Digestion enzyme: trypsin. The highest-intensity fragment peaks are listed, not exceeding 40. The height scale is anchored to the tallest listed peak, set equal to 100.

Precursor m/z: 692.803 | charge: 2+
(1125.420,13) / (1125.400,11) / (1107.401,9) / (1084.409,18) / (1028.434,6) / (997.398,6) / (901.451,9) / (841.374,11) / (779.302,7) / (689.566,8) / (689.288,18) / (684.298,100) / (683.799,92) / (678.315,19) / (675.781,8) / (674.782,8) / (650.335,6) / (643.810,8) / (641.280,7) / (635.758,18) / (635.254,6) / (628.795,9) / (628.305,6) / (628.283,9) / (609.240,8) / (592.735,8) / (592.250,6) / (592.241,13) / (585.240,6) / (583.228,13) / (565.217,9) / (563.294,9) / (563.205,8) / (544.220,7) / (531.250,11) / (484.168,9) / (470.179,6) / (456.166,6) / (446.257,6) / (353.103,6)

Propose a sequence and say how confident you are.
EC(cam)GHVLY(ph)ADIK
Confidence: 99%
Next best: none close

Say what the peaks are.
446.257 y4, 456.166 a4, 470.179 b7++, 484.168 b4, 563.205 b9++, 565.217 b5-H2O, 583.228 b5, 628.283 y10++, 643.810 p-H3PO4++, 678.315 b6-H2O, 683.799 p-H2O++, 684.298 p-NH3++, 689.288 y5, 901.451 y7, 1107.401 b9-H2O, 1125.400 b9

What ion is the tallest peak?
Identity of m/z 684.298: p-NH3++ - the whole peptide after loss of ammonia.

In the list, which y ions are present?
y4, y5, y7 and y10.